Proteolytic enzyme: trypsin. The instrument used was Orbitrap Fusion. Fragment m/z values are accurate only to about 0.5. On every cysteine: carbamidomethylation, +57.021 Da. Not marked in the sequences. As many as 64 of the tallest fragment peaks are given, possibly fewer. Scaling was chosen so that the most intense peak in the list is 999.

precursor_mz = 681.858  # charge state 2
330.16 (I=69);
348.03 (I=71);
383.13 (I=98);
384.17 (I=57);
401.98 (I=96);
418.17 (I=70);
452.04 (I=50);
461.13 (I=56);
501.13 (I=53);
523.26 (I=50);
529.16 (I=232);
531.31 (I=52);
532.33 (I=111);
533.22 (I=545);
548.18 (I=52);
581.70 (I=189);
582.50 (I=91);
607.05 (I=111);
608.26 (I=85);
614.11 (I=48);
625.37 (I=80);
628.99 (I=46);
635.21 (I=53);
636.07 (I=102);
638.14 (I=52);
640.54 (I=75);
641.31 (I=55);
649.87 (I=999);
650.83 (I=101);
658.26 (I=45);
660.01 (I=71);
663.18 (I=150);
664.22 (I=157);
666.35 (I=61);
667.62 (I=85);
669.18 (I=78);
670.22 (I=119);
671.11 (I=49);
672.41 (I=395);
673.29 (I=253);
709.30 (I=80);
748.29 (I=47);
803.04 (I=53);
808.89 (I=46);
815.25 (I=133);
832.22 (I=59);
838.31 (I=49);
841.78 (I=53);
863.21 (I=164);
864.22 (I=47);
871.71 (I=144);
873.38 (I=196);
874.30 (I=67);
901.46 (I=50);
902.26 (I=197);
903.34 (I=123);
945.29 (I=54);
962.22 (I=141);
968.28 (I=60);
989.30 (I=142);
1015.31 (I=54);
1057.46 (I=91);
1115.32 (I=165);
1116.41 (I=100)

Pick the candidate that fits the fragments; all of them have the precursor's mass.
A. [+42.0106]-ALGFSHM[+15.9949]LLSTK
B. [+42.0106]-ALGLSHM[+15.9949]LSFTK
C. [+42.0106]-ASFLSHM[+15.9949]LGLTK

C
Match counts for b and y ions: 3 for A, 3 for B and 14 for C.

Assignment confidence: very strong, 99%
Ion assignments: 418.17 (y4); 531.31 (y5); 815.25 (y7); 902.26 (y8); 1015.31 (y9); 581.70 (y10++); 348.03 (b3); 461.13 (b4); 548.18 (b5); 832.22 (b7); 945.29 (b8); 1115.32 (b10); 672.41 (parent-H2O++); 903.34 (y8 13C); 1116.41 (b10 13C)